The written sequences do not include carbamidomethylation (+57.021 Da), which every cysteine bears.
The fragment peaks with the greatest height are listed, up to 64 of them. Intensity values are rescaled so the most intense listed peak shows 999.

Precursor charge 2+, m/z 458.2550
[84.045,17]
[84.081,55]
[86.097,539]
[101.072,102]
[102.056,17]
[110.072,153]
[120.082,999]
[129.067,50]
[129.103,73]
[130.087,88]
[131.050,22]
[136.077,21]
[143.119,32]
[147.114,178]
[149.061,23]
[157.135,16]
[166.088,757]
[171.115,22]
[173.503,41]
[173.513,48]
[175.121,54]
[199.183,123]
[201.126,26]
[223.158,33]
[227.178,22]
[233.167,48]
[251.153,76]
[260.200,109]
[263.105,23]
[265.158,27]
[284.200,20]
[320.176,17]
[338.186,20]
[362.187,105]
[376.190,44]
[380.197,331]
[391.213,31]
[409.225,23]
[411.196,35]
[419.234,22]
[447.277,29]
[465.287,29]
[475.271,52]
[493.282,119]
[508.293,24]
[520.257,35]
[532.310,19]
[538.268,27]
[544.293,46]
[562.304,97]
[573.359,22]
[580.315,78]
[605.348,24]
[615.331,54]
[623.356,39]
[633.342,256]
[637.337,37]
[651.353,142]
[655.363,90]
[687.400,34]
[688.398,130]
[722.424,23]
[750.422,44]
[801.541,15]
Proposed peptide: EHLFEIK (possible)
Neutral mass: 914.495 Da
Matched peaks: 147.114 is y1 | 260.200 is y2 | 380.197 is b3 | 129.103 is y1-H2O | 130.087 is y1-NH3 | 362.187 is b3-H2O | 376.190 is b6-H2O++ | 102.056 is a1 | 84.045 is imm(E-H2O) | 84.081 is imm(K-NH3) | 86.097 is imm(L/I) | 110.072 is imm(H) | 120.082 is imm(F)

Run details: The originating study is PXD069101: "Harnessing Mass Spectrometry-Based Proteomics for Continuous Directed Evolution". Sample organism: Saccharomyces cerevisiae. The sample: method: nano C18 LC, Orbitrap Fusion DDA, label-free. Proteolysis was carried out with trypsin. Fragmentation mode: HCD.